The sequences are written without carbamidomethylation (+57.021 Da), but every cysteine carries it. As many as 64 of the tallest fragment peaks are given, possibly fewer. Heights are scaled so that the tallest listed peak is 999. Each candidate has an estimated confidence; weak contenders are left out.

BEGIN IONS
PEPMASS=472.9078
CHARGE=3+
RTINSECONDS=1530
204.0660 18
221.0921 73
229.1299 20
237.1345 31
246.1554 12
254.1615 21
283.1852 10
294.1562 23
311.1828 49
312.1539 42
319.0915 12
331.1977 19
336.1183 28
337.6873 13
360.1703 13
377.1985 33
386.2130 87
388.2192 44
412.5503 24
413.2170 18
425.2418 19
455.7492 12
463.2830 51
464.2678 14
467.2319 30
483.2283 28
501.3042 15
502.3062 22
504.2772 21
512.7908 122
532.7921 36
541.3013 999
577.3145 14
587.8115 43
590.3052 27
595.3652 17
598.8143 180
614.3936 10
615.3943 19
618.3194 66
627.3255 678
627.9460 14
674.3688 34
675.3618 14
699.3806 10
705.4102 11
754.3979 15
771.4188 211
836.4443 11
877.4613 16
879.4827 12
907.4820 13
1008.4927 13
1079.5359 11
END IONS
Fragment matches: 221.0921 [b2]; 229.1299 [y2-NH3]; 246.1554 [y2]; 254.1615 [int(PR)]; 311.1828 [int(GPR)]; 336.1183 [b3]; 337.6873 [y5^2+]; 360.1703 [y3-NH3]; 377.1985 [y3]; 386.2130 [y6^2+]; 455.7492 [y7-NH3^2+]; 464.2678 [y7^2+]; 467.2319 [prec-NH3^3+]; 504.2772 [y8-NH3^2+]; 512.7908 [y8^2+]; 532.7921 [y9-NH3^2+]; 541.3013 [y9^2+]; 577.3145 [y4]; 590.3052 [y10-NH3^2+]; 598.8143 [y10^2+]; 618.3194 [y11-H2O^2+]; 627.3255 [y11^2+]; 674.3688 [y5]; 754.3979 [y6-NH3]; 771.4188 [y6]
Best match: YGDGPRPPK(+72.02)MAR
Confidence: 75%
Lower-ranked matches: none

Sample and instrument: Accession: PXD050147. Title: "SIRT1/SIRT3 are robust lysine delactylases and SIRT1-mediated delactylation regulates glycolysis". Species: Homo sapiens. Sample conditions: strain: HepG2; material: cells; health: hepatoblastoma; genotype: SIRT1 knockout; extract: lysine lactylation peptide enrichment (pan anti-Kla). Digestion protease: trypsin. Data were collected with HCD fragmentation on Q Exactive HF.